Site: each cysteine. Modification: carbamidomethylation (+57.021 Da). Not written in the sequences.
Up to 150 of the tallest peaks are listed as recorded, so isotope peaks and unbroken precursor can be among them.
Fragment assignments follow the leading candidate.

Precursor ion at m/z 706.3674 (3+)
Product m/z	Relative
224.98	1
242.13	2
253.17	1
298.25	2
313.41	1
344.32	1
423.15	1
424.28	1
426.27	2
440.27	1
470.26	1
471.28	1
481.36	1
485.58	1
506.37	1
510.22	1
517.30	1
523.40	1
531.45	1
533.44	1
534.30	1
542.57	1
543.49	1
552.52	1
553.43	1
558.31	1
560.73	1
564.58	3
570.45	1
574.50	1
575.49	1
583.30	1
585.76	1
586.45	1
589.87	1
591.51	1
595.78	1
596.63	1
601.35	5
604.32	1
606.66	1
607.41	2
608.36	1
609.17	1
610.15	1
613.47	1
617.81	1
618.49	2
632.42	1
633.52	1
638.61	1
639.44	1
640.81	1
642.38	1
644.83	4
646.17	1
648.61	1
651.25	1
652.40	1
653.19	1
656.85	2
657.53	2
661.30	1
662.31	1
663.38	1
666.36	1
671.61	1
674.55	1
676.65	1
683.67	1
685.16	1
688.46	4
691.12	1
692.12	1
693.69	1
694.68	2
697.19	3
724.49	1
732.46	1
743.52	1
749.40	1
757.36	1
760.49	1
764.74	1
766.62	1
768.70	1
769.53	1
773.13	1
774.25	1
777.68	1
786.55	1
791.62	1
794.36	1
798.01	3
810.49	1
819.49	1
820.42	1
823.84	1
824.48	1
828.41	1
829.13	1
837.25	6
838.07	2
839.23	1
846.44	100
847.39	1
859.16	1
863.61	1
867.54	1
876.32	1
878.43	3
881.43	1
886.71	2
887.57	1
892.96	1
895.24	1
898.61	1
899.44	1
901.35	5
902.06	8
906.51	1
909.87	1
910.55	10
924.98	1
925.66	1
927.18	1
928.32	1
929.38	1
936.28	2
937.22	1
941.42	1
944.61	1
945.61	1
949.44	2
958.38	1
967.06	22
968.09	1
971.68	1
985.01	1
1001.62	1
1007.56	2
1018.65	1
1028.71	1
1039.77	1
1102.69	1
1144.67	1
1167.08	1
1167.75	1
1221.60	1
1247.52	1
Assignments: 426.27 b4, 688.46 y12-H2O^2+, 697.19 y12^2+, 798.01 y15^2+, 846.44 y16^2+, 901.35 y8, 910.55 y17^2+, 967.06 y18^2+
Top candidate: AIIQPGGSIK(+8.01)DQDSIDMANK(+8.01), 99%
Modifications: a heavy SILAC label on K10 and a heavy SILAC label on K20; Elemental formula: C76[13C]12H149N21[15N]4O32S; Precursor error: -0.1 ppm; Intensity explained: 55%; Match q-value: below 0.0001; Taxon: Staphylococcus aureus; Measured neutral mass: 2116.080 Da

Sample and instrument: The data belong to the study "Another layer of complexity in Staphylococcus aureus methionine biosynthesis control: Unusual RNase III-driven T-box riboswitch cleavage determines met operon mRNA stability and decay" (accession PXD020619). The sample was taken from Staphylococcus aureus subsp. aureus str. Newman. The sample was digested using trypsin. Which fragmentation method? CID. Fragment masses are of low resolution, good to about 0.5 m/z.